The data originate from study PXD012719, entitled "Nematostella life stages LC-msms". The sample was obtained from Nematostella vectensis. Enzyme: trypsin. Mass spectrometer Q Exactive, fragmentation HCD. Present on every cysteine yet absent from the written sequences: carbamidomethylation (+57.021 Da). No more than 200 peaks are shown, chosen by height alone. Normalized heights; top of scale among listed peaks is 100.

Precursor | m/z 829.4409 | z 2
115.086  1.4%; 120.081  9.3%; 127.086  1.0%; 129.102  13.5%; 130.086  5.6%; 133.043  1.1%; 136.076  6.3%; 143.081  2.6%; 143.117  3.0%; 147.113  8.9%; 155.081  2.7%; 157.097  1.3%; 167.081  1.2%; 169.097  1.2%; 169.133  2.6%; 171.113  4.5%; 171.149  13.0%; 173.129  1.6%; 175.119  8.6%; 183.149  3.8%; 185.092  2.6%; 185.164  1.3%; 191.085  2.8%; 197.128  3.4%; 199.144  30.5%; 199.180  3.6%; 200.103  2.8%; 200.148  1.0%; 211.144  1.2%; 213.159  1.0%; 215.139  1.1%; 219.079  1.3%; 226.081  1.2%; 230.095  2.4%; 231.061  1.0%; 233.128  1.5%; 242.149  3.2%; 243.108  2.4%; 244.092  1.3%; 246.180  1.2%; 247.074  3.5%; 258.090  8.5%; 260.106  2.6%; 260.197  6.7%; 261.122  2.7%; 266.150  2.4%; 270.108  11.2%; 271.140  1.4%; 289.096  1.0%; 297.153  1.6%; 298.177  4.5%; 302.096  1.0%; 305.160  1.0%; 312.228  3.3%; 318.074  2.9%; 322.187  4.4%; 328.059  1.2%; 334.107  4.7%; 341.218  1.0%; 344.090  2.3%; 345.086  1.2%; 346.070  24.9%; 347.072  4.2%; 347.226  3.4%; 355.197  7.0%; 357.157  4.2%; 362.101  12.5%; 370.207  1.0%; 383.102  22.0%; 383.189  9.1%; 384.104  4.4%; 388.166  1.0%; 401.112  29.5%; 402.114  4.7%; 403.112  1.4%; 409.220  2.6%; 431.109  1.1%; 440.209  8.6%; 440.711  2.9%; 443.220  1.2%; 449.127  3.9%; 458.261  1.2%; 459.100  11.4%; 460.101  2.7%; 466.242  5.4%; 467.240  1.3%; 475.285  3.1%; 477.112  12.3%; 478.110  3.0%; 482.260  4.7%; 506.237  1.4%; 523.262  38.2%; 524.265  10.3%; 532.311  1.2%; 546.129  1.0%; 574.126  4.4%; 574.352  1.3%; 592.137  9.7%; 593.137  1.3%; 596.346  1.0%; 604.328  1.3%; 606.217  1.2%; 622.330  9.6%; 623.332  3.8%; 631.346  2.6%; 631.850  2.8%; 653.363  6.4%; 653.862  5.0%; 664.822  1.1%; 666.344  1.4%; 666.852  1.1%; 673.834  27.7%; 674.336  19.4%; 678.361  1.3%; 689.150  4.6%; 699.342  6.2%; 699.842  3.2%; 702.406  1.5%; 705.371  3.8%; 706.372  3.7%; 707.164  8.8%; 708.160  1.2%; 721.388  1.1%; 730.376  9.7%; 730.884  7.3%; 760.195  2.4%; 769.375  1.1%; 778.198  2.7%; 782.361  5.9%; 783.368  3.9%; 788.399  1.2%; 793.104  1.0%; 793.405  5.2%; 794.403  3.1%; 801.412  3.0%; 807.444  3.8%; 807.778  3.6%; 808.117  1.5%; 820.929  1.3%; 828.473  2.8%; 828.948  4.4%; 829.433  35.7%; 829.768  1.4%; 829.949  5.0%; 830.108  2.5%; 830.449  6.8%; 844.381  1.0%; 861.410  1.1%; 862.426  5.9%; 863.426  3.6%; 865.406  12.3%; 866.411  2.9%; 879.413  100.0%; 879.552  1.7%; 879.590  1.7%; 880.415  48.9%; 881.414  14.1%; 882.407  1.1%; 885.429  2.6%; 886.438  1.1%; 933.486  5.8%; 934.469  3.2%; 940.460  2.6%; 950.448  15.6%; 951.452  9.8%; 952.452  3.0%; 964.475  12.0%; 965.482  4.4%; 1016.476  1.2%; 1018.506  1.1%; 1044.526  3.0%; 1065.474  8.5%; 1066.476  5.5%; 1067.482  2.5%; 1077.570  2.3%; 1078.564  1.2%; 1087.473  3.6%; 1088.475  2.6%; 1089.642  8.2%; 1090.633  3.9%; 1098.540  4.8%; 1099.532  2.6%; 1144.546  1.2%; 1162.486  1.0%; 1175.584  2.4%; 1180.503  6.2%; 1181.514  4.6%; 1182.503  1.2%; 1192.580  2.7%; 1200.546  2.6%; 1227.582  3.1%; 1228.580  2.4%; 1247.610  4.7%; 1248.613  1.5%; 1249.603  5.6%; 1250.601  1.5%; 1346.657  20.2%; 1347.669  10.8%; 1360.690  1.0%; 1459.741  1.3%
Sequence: VVLPGDIVCTTQDLK
Estimated confidence: 0.90
Modified residues: only the fixed ones | Calculated monoisotopic mass: 1656.8757 Da | Precursor mass error: -5.1 ppm | Bond coverage: 11 of 14 | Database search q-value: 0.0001 | Source protein: Exosome complex component RRP40 (NEMVEDRAFT_v1g120763, A7SJP6) | Position in protein: 11-25 | Residues whose order the peaks leave open: T11-D13
Fragment ions: 147.113 = y1, 260.197 = y2, 604.328 = y5, 705.371 = y6, 865.406 = y7, 964.475 = y8, 1077.570 = y9, 1192.580 = y10, 1249.603 = y11, 1346.657 = y12, 673.834 = y12++, 1459.741 = y13, 730.376 = y13++, 199.144 = b2, 312.228 = b3, 129.102 = y1-H2O, 130.086 = y1-NH3, 664.822 = y12-H2O++, 171.149 = a2, 820.929 = precursor-NH3++, 270.108 = PGD internal, 383.189 = LPGD internal, 482.260 = PGDIV internal, 133.043 = imm C(cam), 200.148 = b2 M+1, 674.336 = y12++ M+1, 866.411 = y7 M+1, 965.482 = y8 M+1, 1078.564 = y9 M+1, 1250.601 = y11 M+1, 1347.669 = y12 M+1
Likely interfering peptide: VAAQLSDFYNEANQACQVQTVK (3+, m/z 828.73): 171.113 = b2, 242.149 = b3, 246.180 = y2, 347.226 = y3, 370.207 = b4, 475.285 = y4, 574.352 = y5, 933.486 = y8, 1175.584 = y10